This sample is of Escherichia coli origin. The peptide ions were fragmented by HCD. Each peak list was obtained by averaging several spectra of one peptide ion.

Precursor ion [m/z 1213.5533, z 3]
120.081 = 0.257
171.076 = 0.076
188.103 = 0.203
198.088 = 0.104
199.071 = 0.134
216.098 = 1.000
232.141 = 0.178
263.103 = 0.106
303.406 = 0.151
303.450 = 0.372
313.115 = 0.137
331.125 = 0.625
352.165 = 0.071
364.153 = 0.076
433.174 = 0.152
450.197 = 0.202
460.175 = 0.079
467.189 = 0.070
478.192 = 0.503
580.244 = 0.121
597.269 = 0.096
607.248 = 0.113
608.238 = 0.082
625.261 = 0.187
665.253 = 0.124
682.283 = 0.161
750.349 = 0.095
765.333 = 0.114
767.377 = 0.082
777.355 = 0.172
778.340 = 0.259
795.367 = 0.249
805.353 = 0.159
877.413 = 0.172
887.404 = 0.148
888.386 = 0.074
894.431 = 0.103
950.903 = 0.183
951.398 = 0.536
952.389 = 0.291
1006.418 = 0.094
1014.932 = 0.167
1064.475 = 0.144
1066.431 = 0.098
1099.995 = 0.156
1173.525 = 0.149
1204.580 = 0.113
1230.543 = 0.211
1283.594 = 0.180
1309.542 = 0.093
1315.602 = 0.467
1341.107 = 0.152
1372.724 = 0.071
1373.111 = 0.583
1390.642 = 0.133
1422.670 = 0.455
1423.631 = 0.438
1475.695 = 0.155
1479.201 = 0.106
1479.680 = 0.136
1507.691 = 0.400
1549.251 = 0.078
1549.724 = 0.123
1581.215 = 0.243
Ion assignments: y2 +GR at 232.14 | y7 at 765.33 | y9 +GE at 951.40 | y10 +D at 1066.43 | y13 +GSV at 1309.54 | y16++ +GKN(deam) at 805.35 | y18++ +YQ at 950.90 | y19++ +Q at 1014.93 | y20++ +V at 1064.48 | y21++ +A at 1100.00 | y22++ +F at 1173.53 | y23++ +N at 1230.54 | y25++ +GL at 1315.60 | y27++ +VD at 1422.67 | y28++ +L at 1479.20 | y29++ +G at 1507.69 | y30++ +F at 1581.22 | b2 +NT at 216.10 | b3 +D at 331.13 | b4 +F at 478.19 | b5 +F at 625.26 | b6 +G at 682.28 | b7 +L at 795.37 | b8 +V at 894.43 | y9-CH4SO at 887.40 | y9-H2O++ at 467.19 | y19-NH3++ at 1006.42 | y25-CH4SO++ at 1283.59 | y27-CH4SO++ at 1390.64 | y29-CH4SO++ at 1475.70 | y30-CH4SO++ at 1549.25 | b2-H2O at 198.09 | b2-NH3 at 199.07 | b3-H2O at 313.12 | b4-H2O at 460.18 | b5-H2O at 607.25 | b5-NH3 at 608.24 | b6-NH3 at 665.25 | b7-H2O at 777.36 | b7-NH3 at 778.34 | b8-NH3 at 877.41 | b13-NH3 at 1423.63 | a2 at 188.10 | a4 at 450.20 | a5 at 597.27 | a7 at 767.38 | internal-DF at 263.10 | internal-FFG at 352.17 | internal-TDF at 364.15 | Imm-F at 120.08 | y9 isotope at 952.39 | y28++ isotope at 1479.68
ID: NTDFFGLVDGLNFAVQYQGKN(deam)GSVDGEGM(ox)TNNGR
Certainty: 99%
Other contenders: none
Mods: deamidation on N21 and oxidation on M29
Formula: C155H232N44O56S